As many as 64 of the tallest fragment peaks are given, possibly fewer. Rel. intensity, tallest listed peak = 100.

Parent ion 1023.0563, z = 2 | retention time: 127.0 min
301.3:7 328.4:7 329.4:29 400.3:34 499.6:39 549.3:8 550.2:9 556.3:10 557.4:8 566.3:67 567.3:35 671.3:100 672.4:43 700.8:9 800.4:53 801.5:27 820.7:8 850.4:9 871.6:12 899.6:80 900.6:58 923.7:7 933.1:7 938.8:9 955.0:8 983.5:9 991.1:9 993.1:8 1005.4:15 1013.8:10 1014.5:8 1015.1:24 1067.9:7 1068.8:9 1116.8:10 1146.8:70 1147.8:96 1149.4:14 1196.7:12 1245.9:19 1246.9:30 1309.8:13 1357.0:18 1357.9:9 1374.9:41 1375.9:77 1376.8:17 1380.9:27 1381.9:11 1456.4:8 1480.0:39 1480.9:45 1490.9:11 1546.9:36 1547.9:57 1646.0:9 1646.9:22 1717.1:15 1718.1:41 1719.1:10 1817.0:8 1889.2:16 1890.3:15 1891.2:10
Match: (tmt)-VAVGDEVPAQNAVPFFR, probability 99%
Modifications: a TMT 6/10/11-plex tag on the N-terminus
Formula: C91[13C]4H146N23[15N]O26
Precursor mass error: +1.8 ppm
Bond coverage: 12 of 16
Residues whose order the peaks leave open: P8-A9, P14-R17
Annotation:
301.3 7 a1
328.4 7 none
329.4 29 b1
400.3 34 b2
499.6 39 b3
549.3 8 y4-NH3
550.2 9 none
556.3 10 b4
557.4 8 none
566.3 67 y4
567.3 35 none
671.3 100 b5
672.4 43 b5 13C
700.8 9 none
800.4 53 b6
801.5 27 b6 13C
820.7 8 none
850.4 9 y7
871.6 12 a7
899.6 80 b7
900.6 58 b7 13C
923.7 7 none
933.1 7 none
938.8 9 none
955.0 8 none
983.5 9 none
991.1 9 none
993.1 8 none
1005.4 15 none
1013.8 10 none
1014.5 8 parent-H2O 2+
1015.1 24 none
1067.9 7 b9
1068.8 9 none
1116.8 10 none
1146.8 70 y10
1147.8 96 none
1149.4 14 none
1196.7 12 none
1245.9 19 y11
1246.9 30 none
1309.8 13 b11
1357.0 18 y12-H2O
1357.9 9 y12-H2O 13C
1374.9 41 y12
1375.9 77 none
1376.8 17 none
1380.9 27 b12
1381.9 11 b12 13C
1456.4 8 none
1480.0 39 b13
1480.9 45 none
1490.9 11 none
1546.9 36 y14
1547.9 57 none
1646.0 9 y15
1646.9 22 none
1717.1 15 y16
1718.1 41 none
1719.1 10 none
1817.0 8 none
1889.2 16 none
1890.3 15 none
1891.2 10 none

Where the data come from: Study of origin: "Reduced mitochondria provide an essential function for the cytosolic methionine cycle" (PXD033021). This one is from Paratrimastix pyriformis. Sample conditions: material: cells; tmt channels: differential centrifugation subcellular fractions (LOPIT). Peptides were generated by digestion with trypsin. The instrument in this experiment was Orbitrap Fusion; ions were fragmented by CID. Low-resolution MS/MS; allow 0.5 m/z on fragment masses.